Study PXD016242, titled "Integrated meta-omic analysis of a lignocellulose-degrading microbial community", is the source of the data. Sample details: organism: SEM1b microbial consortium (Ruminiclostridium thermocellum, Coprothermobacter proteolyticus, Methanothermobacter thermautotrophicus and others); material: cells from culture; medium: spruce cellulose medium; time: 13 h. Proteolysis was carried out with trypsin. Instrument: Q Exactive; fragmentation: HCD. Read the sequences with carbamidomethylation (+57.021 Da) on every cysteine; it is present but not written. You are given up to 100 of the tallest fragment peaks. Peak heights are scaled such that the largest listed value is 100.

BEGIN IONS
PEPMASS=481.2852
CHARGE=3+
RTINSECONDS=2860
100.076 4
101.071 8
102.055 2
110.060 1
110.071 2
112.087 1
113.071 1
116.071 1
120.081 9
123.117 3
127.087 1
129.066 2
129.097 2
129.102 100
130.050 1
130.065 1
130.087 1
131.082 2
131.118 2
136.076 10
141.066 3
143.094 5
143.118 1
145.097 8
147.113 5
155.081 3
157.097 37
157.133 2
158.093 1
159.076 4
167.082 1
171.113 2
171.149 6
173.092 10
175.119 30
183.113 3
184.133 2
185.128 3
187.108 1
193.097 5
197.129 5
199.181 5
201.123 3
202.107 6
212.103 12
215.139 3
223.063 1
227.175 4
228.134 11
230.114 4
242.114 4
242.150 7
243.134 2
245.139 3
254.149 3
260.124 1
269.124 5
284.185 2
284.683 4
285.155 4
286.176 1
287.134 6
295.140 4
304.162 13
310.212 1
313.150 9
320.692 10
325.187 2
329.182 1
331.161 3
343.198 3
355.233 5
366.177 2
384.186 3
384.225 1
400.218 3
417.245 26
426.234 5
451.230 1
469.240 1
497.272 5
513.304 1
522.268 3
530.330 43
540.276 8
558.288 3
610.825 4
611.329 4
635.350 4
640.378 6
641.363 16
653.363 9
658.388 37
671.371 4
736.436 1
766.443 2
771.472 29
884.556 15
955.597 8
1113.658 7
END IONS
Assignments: 175.12 y1 +R | 304.16 y2 +E | 417.25 y3 +L | 530.33 y4 +L | 658.39 y5 +Q | 771.47 y6 +L | 884.56 y7 +L | 955.60 y8 +A | 1113.66 y10 +GT | 157.10 b2 +GV | 228.13 b3 +A | 329.18 b4 +T | 558.29 b7 +GTA | 671.37 b8 +L | 158.09 y1-NH3 | 287.13 y2-NH3 | 400.22 y3-NH3 | 513.30 y4-NH3 | 640.38 y5-H2O | 641.36 y5-NH3 | 320.69 y5-H2O²⁺ | 469.24 b6-H2O | 540.28 b7-H2O | 653.36 b8-H2O | 766.44 b9-H2O | 129.10 a2 | 131.08 internal TG-CO | 141.07 internal TG-H2O | 143.12 internal VA-CO | 145.10 internal AT-CO | 155.08 internal AT-H2O | 157.13 internal AL-CO | 159.08 internal TG | 171.11 internal VA | 173.09 internal AT | 185.13 internal AL | 199.18 internal LL-CO | 212.10 internal ATG-H2O | 215.14 internal LE-CO | 227.18 internal LL | 230.11 internal ATG | 242.11 internal TGT-H2O | 242.15 internal LQ | 243.13 internal LE | 260.12 internal TGT | 286.18 internal TAL | 331.16 internal ATGT | 343.20 internal GTAL | 355.23 internal LLQ | 101.07 imm Q | 102.06 imm E | 112.09 imm R-NH3
Suggested sequence: GVATGTALLQLLER
Est. probability: 0.99
Other candidates: nothing close
PTMs: none
Theoretical neutral mass: 1440.8300 Da
Precursor mass error: +2.6 ppm
Bond coverage: 11 of 13
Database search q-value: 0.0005
Protein match: Small ribosomal subunit protein uS4 (rpsD, B5Y961)
Protein positions: 87-100
Taxon: Coprothermobacter proteolyticus
Order not fixed by the main ion series: G1-V2, G5-T6